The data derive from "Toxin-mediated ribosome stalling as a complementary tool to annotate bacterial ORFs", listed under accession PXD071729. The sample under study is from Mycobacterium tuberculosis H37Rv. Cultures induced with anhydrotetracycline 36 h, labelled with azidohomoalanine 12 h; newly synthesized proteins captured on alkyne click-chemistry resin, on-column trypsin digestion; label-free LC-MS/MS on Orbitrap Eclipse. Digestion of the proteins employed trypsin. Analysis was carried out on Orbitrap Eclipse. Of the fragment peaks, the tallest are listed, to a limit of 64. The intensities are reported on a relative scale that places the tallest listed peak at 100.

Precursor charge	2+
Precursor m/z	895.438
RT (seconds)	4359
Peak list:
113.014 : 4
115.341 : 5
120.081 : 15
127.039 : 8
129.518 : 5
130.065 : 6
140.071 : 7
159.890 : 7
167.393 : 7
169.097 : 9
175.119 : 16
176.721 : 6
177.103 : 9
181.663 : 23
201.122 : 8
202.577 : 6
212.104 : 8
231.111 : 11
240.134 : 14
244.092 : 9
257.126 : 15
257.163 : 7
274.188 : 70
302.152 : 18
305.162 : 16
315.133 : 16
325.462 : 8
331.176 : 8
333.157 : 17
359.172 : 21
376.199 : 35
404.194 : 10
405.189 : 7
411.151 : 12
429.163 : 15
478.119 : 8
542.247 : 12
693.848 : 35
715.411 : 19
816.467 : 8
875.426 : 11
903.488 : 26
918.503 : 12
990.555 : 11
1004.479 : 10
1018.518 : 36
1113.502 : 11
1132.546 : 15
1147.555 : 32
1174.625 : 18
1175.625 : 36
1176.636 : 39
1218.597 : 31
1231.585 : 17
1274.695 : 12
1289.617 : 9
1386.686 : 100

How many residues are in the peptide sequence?
Residue count: 19.

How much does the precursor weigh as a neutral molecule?
1788.861 Da, obtained as 2 × (m/z − 1.00728).

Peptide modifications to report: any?
No, there is none to report.

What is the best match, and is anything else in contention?
GAGFAPAAEDSTGAVVDVR (confidence 0.99)

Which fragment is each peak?
120.081: imm. F; 169.097: internal AP; 175.119: y_1; 240.134: internal APA; 257.163: y_2-17; 274.188: y_2; 305.162: a_4; 333.157: b_4; 376.199: a_5; 404.194: b_5; 693.848: y_14^2+; 715.411: y_7; 903.488: y_9; 1018.518: y_10; 1147.555: y_11; 1218.597: y_12; 1386.686: y_14